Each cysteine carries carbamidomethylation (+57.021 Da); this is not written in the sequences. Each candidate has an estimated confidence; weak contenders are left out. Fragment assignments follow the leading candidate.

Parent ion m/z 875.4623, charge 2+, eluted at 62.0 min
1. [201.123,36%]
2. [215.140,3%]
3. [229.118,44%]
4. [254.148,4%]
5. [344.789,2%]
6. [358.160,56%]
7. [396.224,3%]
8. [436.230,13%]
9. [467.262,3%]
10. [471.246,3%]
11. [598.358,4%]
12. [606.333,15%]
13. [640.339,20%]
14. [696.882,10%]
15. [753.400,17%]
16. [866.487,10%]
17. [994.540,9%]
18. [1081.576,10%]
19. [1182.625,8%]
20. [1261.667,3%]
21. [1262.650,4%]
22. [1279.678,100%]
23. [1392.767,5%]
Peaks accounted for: 201.12 (a2), 229.12 (b2), 358.16 (b3), 436.23 (y3), 471.25 (b4), 606.33 (y5), 640.34 (y11^2), 696.88 (y12^2), 753.40 (y6), 866.49 (y7), 994.54 (y8), 1081.58 (y9), 1182.63 (y10), 1261.67 (y11-H2O), 1262.65 (y11-NH3), 1279.68 (y11), 1392.77 (y12)
Candidate: DLELPTSQLFGIFNR
Confidence in the match: 99%
Runners-up: none found
Formula: C80H124N20O24
Share of listed intensity explained: 95%
Bonds covered: 10 of 14
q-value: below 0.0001
Protein match: RNA cytidine acetyltransferase (NEZAVI_LOCUS2800, A0A9P0GZG0)
Position in protein: 865-879
Species: Nezara viridula

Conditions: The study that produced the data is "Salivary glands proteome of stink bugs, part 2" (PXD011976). The sample was obtained from Nezara viridula. Recorded for this sample: material: salivary glands; sex and stage: mature female; extract: soluble protein extract, trypsin digest. The enzyme used for digestion was trypsin. Spectrometer: Q Exactive Plus.